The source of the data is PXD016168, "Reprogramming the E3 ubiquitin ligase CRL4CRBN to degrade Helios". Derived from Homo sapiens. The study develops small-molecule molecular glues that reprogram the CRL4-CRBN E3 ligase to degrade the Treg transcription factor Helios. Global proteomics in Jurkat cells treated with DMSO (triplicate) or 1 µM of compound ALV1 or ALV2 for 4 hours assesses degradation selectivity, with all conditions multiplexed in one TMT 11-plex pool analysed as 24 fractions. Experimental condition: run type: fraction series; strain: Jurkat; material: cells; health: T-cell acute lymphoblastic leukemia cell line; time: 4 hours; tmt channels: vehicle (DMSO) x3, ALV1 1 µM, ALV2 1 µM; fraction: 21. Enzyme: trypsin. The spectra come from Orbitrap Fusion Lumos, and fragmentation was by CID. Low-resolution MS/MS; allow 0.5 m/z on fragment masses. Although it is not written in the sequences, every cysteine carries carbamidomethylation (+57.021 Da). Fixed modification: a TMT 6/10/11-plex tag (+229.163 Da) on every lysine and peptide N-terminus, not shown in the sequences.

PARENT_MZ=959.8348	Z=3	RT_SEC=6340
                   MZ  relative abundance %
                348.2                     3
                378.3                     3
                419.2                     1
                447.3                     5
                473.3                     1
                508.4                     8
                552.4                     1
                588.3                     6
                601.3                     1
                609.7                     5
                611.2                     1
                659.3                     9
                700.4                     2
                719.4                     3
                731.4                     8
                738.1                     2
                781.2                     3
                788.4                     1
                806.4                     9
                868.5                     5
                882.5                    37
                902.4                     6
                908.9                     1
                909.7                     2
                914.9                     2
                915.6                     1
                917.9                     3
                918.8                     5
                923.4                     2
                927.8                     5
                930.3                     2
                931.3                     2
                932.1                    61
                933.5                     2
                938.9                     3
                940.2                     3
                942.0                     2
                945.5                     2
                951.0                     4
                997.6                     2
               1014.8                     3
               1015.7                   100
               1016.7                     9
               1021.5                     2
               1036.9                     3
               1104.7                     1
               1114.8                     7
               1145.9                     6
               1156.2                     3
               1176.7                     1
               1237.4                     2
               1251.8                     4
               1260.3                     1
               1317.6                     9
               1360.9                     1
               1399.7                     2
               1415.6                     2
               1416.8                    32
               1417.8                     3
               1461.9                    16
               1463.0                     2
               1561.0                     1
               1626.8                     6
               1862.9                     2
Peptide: ENDMSPSNNVVPIHVPPTTENK (confidence 0.99)
Modifications: only the fixed ones
Chemical formula: C118[13C]8H203N31[15N]2O41S
Theoretical neutral mass: 2876.4744 Da
Bond coverage: 10 of 21
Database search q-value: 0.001
Protein: Ras-related protein Rab-11A (RAB11A, P62491)
Location: 186-207
Taxon: Homo sapiens
Stretches of unproven order: E1-D3, S7-V10, P12-I13, P17-K22
Peaks accounted for: 508.4 [y7^2]; 588.3 [b3]; 659.3 [y16^3]; 719.4 [b4]; 731.4 [y11^2]; 781.2 [y12^2]; 806.4 [b5]; 882.5 [b14^2]; 918.8 [y6]; 932.1 [b15^2]; 1015.7 [y7]; 1016.7 [y7+i]; 1036.9 [y17^2]; 1114.8 [y8]; 1145.9 [y19^2]; 1317.6 [b10]; 1416.8 [b11]; 1417.8 [b11+i]; 1461.9 [y11]; 1463.0 [y11+i]; 1561.0 [y12]; 1626.8 [b13]; 1862.9 [b15]